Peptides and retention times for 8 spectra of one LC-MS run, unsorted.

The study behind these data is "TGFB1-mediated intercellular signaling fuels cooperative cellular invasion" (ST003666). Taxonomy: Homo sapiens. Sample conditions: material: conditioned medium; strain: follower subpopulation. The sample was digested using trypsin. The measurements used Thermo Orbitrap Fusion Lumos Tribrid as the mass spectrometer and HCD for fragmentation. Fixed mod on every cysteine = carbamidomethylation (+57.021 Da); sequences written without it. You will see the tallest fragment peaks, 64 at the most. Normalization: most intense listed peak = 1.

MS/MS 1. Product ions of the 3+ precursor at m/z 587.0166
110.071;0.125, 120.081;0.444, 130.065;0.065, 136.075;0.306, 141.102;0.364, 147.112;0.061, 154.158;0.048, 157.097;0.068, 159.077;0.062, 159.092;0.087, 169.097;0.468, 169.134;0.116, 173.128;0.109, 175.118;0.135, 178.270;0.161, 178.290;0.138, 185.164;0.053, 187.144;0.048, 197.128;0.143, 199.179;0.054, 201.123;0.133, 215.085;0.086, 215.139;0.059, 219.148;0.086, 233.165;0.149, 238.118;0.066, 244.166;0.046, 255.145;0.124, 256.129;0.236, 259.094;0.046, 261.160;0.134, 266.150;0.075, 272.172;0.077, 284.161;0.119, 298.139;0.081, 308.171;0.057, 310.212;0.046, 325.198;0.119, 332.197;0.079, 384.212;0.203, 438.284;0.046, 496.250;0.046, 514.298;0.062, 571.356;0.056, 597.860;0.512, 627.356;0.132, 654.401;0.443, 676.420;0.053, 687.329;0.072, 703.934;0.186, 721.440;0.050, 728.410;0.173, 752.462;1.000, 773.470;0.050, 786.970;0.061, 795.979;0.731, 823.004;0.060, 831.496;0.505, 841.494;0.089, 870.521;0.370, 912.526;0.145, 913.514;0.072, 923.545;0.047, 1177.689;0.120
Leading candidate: PASPVLPARPPPPPLPR
Certainty: very high, 99%
Peaks accounted for: 175.118 is y(1), 272.172 is y(2), 676.420 is y(6), 773.470 is y(7), 870.521 is y(8), 597.860 is y(11)^2, 654.401 is y(12)^2, 703.934 is y(13)^2, 752.462 is y(14)^2, 795.979 is y(15)^2, 831.496 is y(16)^2, 169.097 is b(2), 256.129 is b(3), 255.145 is y(2)-17, 1177.689 is y(11)-17, 786.970 is y(15)-18^2, 238.118 is b(3)-18, 141.102 is a(2), 159.077 is internal AS, 169.134 is internal PV-28, 197.128 is internal PV, 266.150 is internal SPV-18, 284.161 is internal SPV, 310.212 is internal PVL, 325.198 is internal PAR, 438.284 is internal LPAR
RT (min): 31.6

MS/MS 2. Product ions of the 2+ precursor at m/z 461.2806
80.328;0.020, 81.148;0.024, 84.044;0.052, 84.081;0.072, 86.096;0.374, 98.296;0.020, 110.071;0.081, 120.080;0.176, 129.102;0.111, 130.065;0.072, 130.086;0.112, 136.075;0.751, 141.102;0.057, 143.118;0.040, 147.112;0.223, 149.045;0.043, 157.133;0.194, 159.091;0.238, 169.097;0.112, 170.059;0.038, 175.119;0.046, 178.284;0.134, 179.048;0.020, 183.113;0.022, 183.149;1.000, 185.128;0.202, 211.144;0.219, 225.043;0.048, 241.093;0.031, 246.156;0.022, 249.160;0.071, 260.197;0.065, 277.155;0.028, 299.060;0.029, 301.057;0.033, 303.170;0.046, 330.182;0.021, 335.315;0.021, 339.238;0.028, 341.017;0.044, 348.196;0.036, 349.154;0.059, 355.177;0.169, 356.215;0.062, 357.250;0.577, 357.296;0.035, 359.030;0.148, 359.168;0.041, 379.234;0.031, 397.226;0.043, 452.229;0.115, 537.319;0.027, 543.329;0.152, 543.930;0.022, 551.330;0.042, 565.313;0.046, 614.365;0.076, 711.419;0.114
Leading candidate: PLPAWPIK
Certainty: very high, 99%
Peaks accounted for: 147.112 is y(1), 260.197 is y(2), 357.250 is y(3), 543.329 is y(4), 614.365 is y(5), 711.419 is y(6), 356.215 is y(6)^2, 211.144 is b(2), 379.234 is b(4), 565.313 is b(5), 129.102 is y(1)-18, 130.086 is y(1)-17, 339.238 is y(3)-18, 183.149 is a(2), 537.319 is a(5), 141.102 is internal PA-28, 169.097 is internal PA, 355.177 is internal PAW, 397.226 is internal WPI, 452.229 is internal PAWP, 84.081 is imm(K-17), 86.096 is imm(L/I), 159.091 is imm(W)
RT (min): 34.3

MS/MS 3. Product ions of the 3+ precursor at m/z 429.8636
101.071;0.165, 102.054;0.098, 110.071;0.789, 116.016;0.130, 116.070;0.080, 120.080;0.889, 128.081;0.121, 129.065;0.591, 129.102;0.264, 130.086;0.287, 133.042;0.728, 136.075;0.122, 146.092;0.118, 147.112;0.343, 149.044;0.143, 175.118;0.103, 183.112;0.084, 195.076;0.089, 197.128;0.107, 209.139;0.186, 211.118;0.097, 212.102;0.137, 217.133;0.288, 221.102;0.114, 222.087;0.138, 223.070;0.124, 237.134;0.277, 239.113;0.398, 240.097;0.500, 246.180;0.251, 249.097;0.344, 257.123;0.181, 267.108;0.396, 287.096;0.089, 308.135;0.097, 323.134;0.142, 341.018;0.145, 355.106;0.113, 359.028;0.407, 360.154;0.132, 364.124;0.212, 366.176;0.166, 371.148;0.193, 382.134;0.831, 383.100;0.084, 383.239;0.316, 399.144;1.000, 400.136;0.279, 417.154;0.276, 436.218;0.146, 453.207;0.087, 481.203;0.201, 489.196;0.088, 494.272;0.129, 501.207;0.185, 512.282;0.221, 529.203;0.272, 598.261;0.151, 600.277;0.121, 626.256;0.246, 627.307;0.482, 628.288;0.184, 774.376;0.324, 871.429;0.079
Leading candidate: QQCPFDEHVK
Certainty: very high, 99%
Peaks accounted for: 147.112 is y(1), 246.180 is y(2), 383.239 is y(3), 512.282 is y(4), 627.307 is y(5), 774.376 is y(6), 871.429 is y(7), 436.218 is y(7)^2, 257.123 is b(2), 417.154 is b(3), 129.102 is y(1)-18, 130.086 is y(1)-17, 494.272 is y(4)-18, 239.113 is b(2)-18, 240.097 is b(2)-17, 399.144 is b(3)-18, 101.071 is a(1), 209.139 is internal HV-28, 237.134 is internal HV, 249.097 is internal EH-18, 267.108 is internal EH, 360.154 is internal PFD, 364.124 is internal DEH-18, 366.176 is internal EHV, 382.134 is internal DEH, 481.203 is internal DEHV, 489.196 is internal PFDE, 529.203 is internal FDEH, 626.256 is internal PFDEH, 102.054 is imm(E), 110.071 is imm(H), 120.080 is imm(F), 133.042 is imm(C(cam))
RT (min): 7.0

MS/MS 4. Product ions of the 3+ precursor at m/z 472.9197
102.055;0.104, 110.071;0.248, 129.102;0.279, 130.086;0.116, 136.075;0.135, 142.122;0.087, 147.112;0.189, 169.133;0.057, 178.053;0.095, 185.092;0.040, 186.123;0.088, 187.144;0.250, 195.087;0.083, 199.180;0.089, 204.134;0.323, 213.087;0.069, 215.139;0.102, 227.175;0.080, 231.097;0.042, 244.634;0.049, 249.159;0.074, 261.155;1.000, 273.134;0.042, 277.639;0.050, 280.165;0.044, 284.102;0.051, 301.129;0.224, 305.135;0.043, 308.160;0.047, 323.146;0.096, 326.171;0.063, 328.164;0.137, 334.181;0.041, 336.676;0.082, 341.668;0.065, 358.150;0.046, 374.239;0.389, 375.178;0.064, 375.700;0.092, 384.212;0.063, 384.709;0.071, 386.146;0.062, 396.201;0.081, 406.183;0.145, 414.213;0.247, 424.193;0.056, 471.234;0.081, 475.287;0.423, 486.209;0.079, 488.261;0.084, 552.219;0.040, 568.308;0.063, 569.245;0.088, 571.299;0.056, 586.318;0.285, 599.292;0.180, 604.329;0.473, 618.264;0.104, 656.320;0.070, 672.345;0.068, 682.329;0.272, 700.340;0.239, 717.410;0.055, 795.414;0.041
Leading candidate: LYHGQTLETLGGK
Certainty: very high, 99%
Peaks accounted for: 147.112 is y(1), 204.134 is y(2), 261.155 is y(3), 374.239 is y(4), 475.287 is y(5), 604.329 is y(6), 717.410 is y(7), 414.213 is b(3), 471.234 is b(4), 599.292 is b(5), 700.340 is b(6), 129.102 is y(1)-18, 130.086 is y(1)-17, 186.123 is y(2)-18, 586.318 is y(6)-18, 396.201 is b(3)-18, 682.329 is b(6)-18, 341.668 is b(6)-18^2, 795.414 is b(7)-18, 249.159 is a(2), 571.299 is a(5), 672.345 is a(6), 187.144 is internal TL-28, 195.087 is internal HG, 213.087 is internal ET-18, 215.139 is internal TL, 231.097 is internal ET, 273.134 is internal YH-28, 301.129 is internal YH, 323.146 is internal HGQ, 358.150 is internal YHG, 424.193 is internal HGQT, 486.209 is internal YHGQ, 102.055 is imm(E), 110.071 is imm(H), 136.075 is imm(Y)
RT (min): 14.0

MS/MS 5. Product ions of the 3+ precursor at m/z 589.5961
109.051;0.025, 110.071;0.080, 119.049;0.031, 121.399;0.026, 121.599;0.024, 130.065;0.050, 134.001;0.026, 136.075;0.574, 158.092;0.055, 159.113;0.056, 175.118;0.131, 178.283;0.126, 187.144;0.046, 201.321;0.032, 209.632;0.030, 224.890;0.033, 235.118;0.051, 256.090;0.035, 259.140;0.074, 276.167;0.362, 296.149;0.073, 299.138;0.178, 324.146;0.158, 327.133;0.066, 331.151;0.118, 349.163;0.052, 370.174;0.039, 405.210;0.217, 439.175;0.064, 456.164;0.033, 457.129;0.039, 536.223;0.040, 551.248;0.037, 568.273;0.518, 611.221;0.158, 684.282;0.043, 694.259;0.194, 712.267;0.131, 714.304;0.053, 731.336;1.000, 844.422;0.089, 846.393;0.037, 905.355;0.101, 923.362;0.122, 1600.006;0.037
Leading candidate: NPHWDGDTIYYETR
Certainty: very high, 99%
Peaks accounted for: 175.118 is y(1), 276.167 is y(2), 405.210 is y(3), 568.273 is y(4), 731.336 is y(5), 844.422 is y(6), 349.163 is b(3), 923.362 is b(8), 158.092 is y(1)-17, 259.140 is y(2)-17, 551.248 is y(4)-17, 714.304 is y(5)-17, 331.151 is b(3)-18, 905.355 is b(8)-18, 235.118 is internal PH, 296.149 is internal HW-28, 299.138 is internal YY-28, 324.146 is internal HW, 327.133 is internal YY, 439.175 is internal HWD, 536.223 is internal PHWD, 110.071 is imm(H), 136.075 is imm(Y)
RT (min): 21.6

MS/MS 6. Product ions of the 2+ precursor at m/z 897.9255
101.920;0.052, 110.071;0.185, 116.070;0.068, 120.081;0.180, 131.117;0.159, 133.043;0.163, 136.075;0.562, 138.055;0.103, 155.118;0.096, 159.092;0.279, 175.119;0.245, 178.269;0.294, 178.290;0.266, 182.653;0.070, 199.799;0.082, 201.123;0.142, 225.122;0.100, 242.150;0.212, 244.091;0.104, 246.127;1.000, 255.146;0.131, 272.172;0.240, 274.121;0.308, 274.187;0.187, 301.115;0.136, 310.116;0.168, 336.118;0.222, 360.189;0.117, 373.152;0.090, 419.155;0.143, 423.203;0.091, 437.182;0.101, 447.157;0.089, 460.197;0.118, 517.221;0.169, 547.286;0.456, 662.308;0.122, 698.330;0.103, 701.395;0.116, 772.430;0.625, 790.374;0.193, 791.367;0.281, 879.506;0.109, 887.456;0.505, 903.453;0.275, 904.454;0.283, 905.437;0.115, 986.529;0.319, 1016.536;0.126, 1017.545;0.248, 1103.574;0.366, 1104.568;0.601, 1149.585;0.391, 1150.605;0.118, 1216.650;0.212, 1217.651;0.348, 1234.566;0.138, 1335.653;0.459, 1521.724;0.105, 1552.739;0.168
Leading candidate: CLWGEYVDATNLTPR
Certainty: very high, 99%
Peaks accounted for: 175.119 is y(1), 272.172 is y(2), 701.395 is y(6), 772.430 is y(7), 887.456 is y(8), 986.529 is y(9), 1149.585 is y(10), 1335.653 is y(12), 1521.724 is y(13), 274.121 is b(2), 460.197 is b(3), 517.221 is b(4), 255.146 is y(2)-17, 133.043 is a(1), 246.127 is a(2), 373.152 is internal WGE, 136.075 is imm(Y), 159.092 is imm(W)
RT (min): 43.9

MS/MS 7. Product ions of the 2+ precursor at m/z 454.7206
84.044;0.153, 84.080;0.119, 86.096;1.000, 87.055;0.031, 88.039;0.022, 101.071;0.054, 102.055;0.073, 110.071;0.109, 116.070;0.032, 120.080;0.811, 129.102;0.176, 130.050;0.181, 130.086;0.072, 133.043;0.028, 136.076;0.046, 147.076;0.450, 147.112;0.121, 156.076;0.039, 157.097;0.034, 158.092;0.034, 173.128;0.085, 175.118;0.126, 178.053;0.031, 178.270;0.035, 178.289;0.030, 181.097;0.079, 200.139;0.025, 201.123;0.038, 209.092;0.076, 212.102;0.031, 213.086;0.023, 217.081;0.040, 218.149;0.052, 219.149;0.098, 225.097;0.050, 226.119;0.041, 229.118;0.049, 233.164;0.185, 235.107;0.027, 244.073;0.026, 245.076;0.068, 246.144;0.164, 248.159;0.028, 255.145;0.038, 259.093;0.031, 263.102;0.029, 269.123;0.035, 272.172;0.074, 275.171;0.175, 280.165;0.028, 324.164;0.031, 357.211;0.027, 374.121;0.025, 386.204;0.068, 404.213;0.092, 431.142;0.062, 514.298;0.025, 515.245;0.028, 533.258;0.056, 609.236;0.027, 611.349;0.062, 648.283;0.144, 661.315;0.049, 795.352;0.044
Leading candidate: LFDEEGAK
Certainty: very high, 99%
Peaks accounted for: 147.112 is y(1), 218.149 is y(2), 275.171 is y(3), 404.213 is y(4), 533.258 is y(5), 648.283 is y(6), 795.352 is y(7), 129.102 is y(1)-18, 130.086 is y(1)-17, 200.139 is y(2)-18, 201.123 is y(2)-17, 386.204 is y(4)-18, 515.245 is y(5)-18, 233.164 is a(2), 217.081 is internal DE-28, 235.107 is internal FD-28, 245.076 is internal DE, 259.093 is internal EE, 263.102 is internal FD, 374.121 is internal DEE, 431.142 is internal DEEG, 84.044 is imm(E-18), 84.080 is imm(K-17), 86.096 is imm(L/I), 88.039 is imm(D), 102.055 is imm(E), 120.080 is imm(F)
RT (min): 8.9

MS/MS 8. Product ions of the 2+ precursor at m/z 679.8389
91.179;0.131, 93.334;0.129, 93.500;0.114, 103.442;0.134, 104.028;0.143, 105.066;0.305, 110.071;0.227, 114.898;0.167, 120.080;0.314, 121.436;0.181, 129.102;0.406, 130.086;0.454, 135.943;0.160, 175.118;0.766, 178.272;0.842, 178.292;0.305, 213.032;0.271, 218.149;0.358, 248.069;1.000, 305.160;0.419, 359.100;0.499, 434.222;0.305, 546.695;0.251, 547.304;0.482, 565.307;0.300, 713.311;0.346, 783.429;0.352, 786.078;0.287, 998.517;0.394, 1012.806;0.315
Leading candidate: SCISQHVISEAK
Certainty: very high, 99%
Peaks accounted for: 218.149 is y(2), 434.222 is y(4), 547.304 is y(5), 783.429 is y(7), 998.517 is y(9), 248.069 is b(2), 713.311 is b(6), 129.102 is y(1)-18, 130.086 is y(1)-17, 110.071 is imm(H)
RT (min): 8.6